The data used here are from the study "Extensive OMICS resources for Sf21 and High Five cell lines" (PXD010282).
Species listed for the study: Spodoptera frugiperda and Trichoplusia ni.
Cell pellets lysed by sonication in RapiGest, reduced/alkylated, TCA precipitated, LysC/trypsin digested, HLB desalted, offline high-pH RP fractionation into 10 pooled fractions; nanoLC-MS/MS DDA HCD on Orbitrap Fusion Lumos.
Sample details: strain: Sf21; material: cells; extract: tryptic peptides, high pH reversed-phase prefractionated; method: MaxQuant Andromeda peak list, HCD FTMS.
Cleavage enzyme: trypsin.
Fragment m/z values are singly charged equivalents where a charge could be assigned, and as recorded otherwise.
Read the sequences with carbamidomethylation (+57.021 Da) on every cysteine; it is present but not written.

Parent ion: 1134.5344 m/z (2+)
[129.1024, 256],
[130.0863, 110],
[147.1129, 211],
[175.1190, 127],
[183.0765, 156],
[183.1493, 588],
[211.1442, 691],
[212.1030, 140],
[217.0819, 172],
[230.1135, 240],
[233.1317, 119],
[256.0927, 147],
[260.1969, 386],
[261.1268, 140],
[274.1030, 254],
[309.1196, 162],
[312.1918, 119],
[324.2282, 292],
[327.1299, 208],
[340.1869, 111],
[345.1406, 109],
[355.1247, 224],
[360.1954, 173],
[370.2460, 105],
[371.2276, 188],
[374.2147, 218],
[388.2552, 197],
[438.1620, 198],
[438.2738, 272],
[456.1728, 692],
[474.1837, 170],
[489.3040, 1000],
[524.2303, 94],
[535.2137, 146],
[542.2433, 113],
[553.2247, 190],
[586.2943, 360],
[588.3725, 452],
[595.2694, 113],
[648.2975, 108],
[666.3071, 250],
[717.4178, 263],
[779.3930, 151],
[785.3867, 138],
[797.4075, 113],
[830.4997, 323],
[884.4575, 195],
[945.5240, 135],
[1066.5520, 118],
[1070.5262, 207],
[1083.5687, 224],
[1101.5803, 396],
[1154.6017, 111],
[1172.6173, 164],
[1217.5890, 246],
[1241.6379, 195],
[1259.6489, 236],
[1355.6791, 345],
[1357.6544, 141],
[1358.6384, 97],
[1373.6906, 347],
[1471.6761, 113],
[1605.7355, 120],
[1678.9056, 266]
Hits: {"EAGDTPLLNSASS[Phospho]DLEVTQLK": "65%", "EAGDTPLLNSAS[Phospho]SDLEVTQLK": "35%"}
The doubt is over which residue is modified.
Fragment matches, assuming the first:
[129.1024, 256] = y1-18,
[130.0863, 110] = y1-17,
[147.1129, 211] = y1,
[175.1190, 127] = unknown,
[183.0765, 156] = b2-18,
[183.1493, 588] = internal PL-28,
[211.1442, 691] = internal PL,
[212.1030, 140] = unknown,
[217.0819, 172] = internal DT,
[230.1135, 240] = a3,
[233.1317, 119] = unknown,
[256.0927, 147] = internal GDT-18,
[260.1969, 386] = y2,
[261.1268, 140] = unknown,
[274.1030, 254] = internal GDT,
[309.1196, 162] = unknown,
[312.1918, 119] = internal TPL,
[324.2282, 292] = internal PLL,
[327.1299, 208] = unknown,
[340.1869, 111] = unknown,
[345.1406, 109] = internal AGDT,
[355.1247, 224] = b4-18,
[360.1954, 173] = unknown,
[370.2460, 105] = y3-18,
[371.2276, 188] = y3-17,
[374.2147, 218] = unknown,
[388.2552, 197] = y3,
[438.1620, 198] = unknown,
[438.2738, 272] = internal PLLN,
[456.1728, 692] = b5-18,
[474.1837, 170] = b5,
[489.3040, 1000] = y4,
[524.2303, 94] = unknown,
[535.2137, 146] = unknown,
[542.2433, 113] = unknown,
[553.2247, 190] = b6-18,
[586.2943, 360] = unknown,
[588.3725, 452] = y5,
[595.2694, 113] = unknown,
[648.2975, 108] = unknown,
[666.3071, 250] = b7-18,
[717.4178, 263] = y6,
[779.3930, 151] = b8-18,
[785.3867, 138] = unknown,
[797.4075, 113] = b8,
[830.4997, 323] = y7,
[884.4575, 195] = unknown,
[945.5240, 135] = y8,
[1066.5520, 118] = unknown,
[1070.5262, 207] = unknown,
[1083.5687, 224] = unknown,
[1101.5803, 396] = y10-98,
[1154.6017, 111] = unknown,
[1172.6173, 164] = y11-98,
[1217.5890, 246] = unknown,
[1241.6379, 195] = unknown,
[1259.6489, 236] = y12-98,
[1355.6791, 345] = unknown,
[1357.6544, 141] = unknown,
[1358.6384, 97] = unknown,
[1373.6906, 347] = y13-98,
[1471.6761, 113] = y13,
[1605.7355, 120] = unknown,
[1678.9056, 266] = unknown